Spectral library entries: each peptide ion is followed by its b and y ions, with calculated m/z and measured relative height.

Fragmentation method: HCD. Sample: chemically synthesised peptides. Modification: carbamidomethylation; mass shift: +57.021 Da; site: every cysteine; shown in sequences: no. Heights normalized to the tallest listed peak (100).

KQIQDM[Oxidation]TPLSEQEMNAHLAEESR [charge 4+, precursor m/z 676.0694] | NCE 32
175.119 43 y1
257.161 12 b2
262.151 62 y2
307.169 12 b5^2+
370.245 29 b3
380.687 14 b6^2+
391.194 27 y3
421.212 19 y7^2+
431.210 18 b7^2+
456.730 35 y8^2+
479.737 4 b8^2+
498.303 13 b4
513.752 18 y9^2+
520.236 32 y4
536.279 4 b9^2+
579.272 26 y10^2+
591.273 91 y5
613.330 61 b5
614.288 33 y16^3+
643.793 32 y11^2+
704.357 61 y6
707.823 33 y12^2+
760.366 24 b6
772.344 31 y13^2+
815.706 6 y21^3+
815.860 100 y14^2+
841.416 54 y7
861.413 58 b7
872.402 21 y15^2+
912.453 34 y8
920.928 43 y16^2+
1026.496 26 y9
1071.550 8 b9
1157.537 20 y10
1286.579 8 y11

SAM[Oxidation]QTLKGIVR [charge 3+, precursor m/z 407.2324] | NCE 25
159.076 17 b2
175.119 3 y1
274.187 3 y2
286.698 5 y5^2+
306.112 1 b3
343.240 2 y6^2+
387.271 1 y3
393.763 5 y7^2+
434.170 1 b4
444.293 19 y4
457.793 14 y8^2+
531.310 100 y9^2+
535.218 1 b5
566.829 25 y10^2+
572.388 6 y5
648.302 1 b6
685.472 3 y6
786.520 5 y7
833.419 1 b8
914.578 1 y8

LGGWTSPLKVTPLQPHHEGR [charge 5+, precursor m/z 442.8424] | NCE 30
171.113 16 b2
175.119 14 y1
181.095 1 y3^2+
228.134 7 b3
232.140 29 y2
244.789 5 y6^3+
249.625 20 y4^2+
318.154 58 y5^2+
357.521 14 y9^3+
361.183 25 y3
366.680 100 y6^2+
391.204 2 y10^3+
414.214 6 b4
424.227 17 y11^3+
430.710 9 y7^2+
466.925 16 y12^3+
487.252 16 y8^2+
498.242 82 y4
504.620 6 y13^3+
515.261 13 b5
520.300 4 b10^2+
535.778 91 y9^2+
536.970 56 y14^3+
565.981 19 y15^3+
570.824 8 b11^2+
586.302 38 y10^2+
599.664 13 y16^3+
602.293 4 b6
619.351 3 b12^2+
635.301 26 y5
635.836 21 y11^2+
699.884 27 y12^2+
732.354 83 y6
756.426 9 y13^2+
804.952 3 y14^2+
860.412 7 y7
940.525 2 b9
973.496 2 y8
1039.594 3 b10
1070.549 11 y9
1140.641 2 b11

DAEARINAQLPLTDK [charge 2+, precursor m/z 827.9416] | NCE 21
147.113 20 y1
262.140 8 y2
363.187 18 y3
485.241 5 b9^2+
573.324 92 y5
670.388 70 y12^2+
686.408 13 y6
697.375 7 b13^2+
754.889 12 b14^2+
770.428 100 y14^2+
841.416 6 b8
969.475 23 b9
1082.559 88 b10
1292.696 19 b12
1393.743 6 b13
1508.770 7 b14